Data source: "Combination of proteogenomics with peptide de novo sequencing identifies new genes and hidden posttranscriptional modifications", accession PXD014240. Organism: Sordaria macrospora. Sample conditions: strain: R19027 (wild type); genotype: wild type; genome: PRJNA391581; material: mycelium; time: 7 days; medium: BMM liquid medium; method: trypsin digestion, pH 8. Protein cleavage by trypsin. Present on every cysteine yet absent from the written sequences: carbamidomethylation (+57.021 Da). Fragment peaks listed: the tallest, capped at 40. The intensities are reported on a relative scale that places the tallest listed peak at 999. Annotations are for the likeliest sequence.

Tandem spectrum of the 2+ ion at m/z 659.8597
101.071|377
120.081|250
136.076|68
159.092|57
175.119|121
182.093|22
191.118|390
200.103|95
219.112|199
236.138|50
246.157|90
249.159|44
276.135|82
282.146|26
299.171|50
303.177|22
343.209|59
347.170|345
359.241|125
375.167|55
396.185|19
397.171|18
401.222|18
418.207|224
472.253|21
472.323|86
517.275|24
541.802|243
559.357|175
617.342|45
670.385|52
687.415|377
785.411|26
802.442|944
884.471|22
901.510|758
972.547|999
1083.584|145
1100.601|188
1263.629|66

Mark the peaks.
[(101.071, "imm(Q)"), (120.081, "imm(F)"), (175.119, "y1"), (191.118, "a2"), (200.103, "QA internal"), (219.112, "b2"), (246.157, "y2"), (276.135, "FQ internal"), (299.171, "QAV internal"), (347.170, "b3"), (359.241, "y3"), (418.207, "b4"), (472.323, "y4"), (517.275, "b5"), (541.802, "y10-H2O^2"), (559.357, "y5"), (670.385, "y6-NH3"), (687.415, "y6"), (785.411, "y7-NH3"), (802.442, "y7"), (884.471, "y8-NH3"), (901.510, "y8"), (972.547, "y9"), (1083.584, "y10-NH3"), (1100.601, "y10")]

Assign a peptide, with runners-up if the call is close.
#1 AFQAVDQSILAR (very high)

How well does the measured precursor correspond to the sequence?
Theoretical m/z 659.8593; mass error +0.6 ppm.

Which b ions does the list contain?
b2, b3, b4 and b5.

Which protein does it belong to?
FHF complex subunit HOOK-interacting protein C-terminal domain-containing protein (SMACR_07965, A0A8S8ZMQ1), residues 883 to 894.

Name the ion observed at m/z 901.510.
It is y8 at m/z 901.510: the last 8 residues (VDQSILAR), charge 1+.